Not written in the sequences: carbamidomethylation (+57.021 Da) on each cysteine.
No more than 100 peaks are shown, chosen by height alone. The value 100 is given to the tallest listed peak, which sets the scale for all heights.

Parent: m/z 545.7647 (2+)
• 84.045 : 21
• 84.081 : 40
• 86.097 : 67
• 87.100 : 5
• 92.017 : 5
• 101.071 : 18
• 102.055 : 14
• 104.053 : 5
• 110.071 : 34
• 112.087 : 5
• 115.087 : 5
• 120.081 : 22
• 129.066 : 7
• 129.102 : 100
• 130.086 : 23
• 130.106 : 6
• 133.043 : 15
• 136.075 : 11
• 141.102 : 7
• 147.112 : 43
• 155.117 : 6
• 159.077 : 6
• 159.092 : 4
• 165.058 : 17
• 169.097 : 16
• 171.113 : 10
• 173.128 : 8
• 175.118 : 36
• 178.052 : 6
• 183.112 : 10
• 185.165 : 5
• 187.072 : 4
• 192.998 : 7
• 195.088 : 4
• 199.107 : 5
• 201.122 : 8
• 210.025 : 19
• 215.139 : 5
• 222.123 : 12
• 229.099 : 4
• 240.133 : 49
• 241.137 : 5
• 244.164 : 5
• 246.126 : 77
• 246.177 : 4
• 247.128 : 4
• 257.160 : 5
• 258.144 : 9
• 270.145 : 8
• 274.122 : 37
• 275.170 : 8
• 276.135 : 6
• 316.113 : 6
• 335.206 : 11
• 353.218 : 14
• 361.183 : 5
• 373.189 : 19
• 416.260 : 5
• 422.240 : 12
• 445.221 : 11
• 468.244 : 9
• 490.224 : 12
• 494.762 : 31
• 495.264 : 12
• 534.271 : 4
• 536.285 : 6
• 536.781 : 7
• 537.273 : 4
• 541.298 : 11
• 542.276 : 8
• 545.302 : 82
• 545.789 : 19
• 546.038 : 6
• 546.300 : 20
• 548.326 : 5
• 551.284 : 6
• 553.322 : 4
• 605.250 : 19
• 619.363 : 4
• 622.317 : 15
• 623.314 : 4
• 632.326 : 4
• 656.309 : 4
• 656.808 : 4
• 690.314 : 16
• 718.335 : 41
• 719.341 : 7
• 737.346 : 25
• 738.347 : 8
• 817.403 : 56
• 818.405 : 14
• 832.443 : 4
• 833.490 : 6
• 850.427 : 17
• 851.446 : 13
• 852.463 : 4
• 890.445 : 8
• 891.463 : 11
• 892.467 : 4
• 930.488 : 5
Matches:
1. CLVIDEADR - 99%
Elemental formula: C44H75N13O17S | Precursor mass error: +2.2 ppm | Cleavages seen: 7 of 8 | Order not shown by the fragments: A7-D8
Ion assignments: 84.045 immonium E-H2O | 86.097 immonium L/I | 87.100 immonium L/I iso1 | 102.055 immonium E | 112.087 immonium R-NH3 | 133.043 a1 | 175.118 y1 | 246.126 a2 | 247.128 a2 iso1 | 274.122 b2 | 316.113 int(DEA) | 361.183 y3 | 373.189 b3 | 490.224 y4 | 605.250 y5 | 718.335 y6 | 719.341 y6 iso1 | 817.403 y7 | 818.405 y7 iso1 | 930.488 y8

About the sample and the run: The sample was sourced from Mus musculus. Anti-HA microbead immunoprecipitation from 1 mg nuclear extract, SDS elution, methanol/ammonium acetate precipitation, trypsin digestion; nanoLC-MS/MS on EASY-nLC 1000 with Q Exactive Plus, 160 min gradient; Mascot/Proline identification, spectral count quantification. Conditions of this sample: strain: E14TG2a embryonic stem cells; material: nuclear extract; genotype: control (no tagged E2F6); treatment: anti-HA immunoprecipitation. The instrument was Q Exactive Plus.